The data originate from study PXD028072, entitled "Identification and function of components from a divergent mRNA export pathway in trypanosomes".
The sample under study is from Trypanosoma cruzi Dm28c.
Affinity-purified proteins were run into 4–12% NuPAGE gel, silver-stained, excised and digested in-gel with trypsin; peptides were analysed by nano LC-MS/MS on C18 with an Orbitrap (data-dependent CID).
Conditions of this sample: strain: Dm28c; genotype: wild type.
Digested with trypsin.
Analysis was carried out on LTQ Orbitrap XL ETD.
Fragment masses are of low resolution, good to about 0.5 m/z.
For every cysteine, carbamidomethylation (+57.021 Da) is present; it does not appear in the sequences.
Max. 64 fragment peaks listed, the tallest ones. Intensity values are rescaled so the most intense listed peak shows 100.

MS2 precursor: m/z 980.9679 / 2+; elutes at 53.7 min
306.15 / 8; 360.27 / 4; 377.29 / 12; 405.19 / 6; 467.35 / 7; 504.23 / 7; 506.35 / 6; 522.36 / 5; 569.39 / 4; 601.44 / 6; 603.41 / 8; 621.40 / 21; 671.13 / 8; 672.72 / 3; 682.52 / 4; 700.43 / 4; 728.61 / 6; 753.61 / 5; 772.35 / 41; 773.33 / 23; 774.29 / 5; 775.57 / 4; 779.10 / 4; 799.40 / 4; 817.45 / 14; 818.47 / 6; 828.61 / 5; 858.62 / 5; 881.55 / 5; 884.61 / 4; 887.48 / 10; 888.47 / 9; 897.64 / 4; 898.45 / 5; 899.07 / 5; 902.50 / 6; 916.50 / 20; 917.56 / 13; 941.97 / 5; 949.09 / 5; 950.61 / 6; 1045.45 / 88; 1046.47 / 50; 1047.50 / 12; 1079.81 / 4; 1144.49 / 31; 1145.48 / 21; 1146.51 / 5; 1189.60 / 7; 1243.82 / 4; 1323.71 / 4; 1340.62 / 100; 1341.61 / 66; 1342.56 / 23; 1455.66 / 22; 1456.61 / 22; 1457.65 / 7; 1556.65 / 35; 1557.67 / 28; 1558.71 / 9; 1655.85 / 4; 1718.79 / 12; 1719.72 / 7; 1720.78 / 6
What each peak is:
m/z 467.35: y_3 +YER
m/z 772.35: y_6 +GFT
m/z 887.48: y_7 +D
m/z 1045.45: y_9 +AS
m/z 1144.49: y_10 +V
m/z 1340.62: y_12 +PV
m/z 1455.66: y_13 +D
m/z 1556.65: y_14 +T
m/z 779.10: y_14^2+
m/z 1655.85: y_15 +V
m/z 828.61: y_15^2+
m/z 306.15: b_3 +YAA
m/z 405.19: b_4 +V
m/z 506.35: b_5 +T
m/z 621.40: b_6 +D
m/z 817.45: b_8 +PV
m/z 916.50: b_9 +V
m/z 1189.60: b_12 +ASD
m/z 1323.71: y_12-NH3
m/z 603.41: b_6-H2O
m/z 700.43: b_7-H2O
m/z 799.40: b_8-H2O
m/z 898.45: b_9-H2O
m/z 377.29: a_4
m/z 773.33: y_6 iso1
m/z 818.47: b_8 iso1
m/z 917.56: b_9 iso1
m/z 1046.47: y_9 iso1
m/z 1145.48: y_10 iso1
m/z 1341.61: y_12 iso1
m/z 1456.61: y_13 iso1
m/z 1557.67: y_14 iso1
Peptide: YAAVTDPVVASDGFTYER
Confidence: confident, 99%
Elemental formula: C88H129N21O30 | Calculated monoisotopic mass: 1959.9214 Da | Error: -0.1 ppm | Explained intensity: 77% | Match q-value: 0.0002 | Observed mass: 1959.921 Da | Residues whose order the peaks leave open: Y1-A3, P7-V8, A10-S11, G13-T15, Y16-R18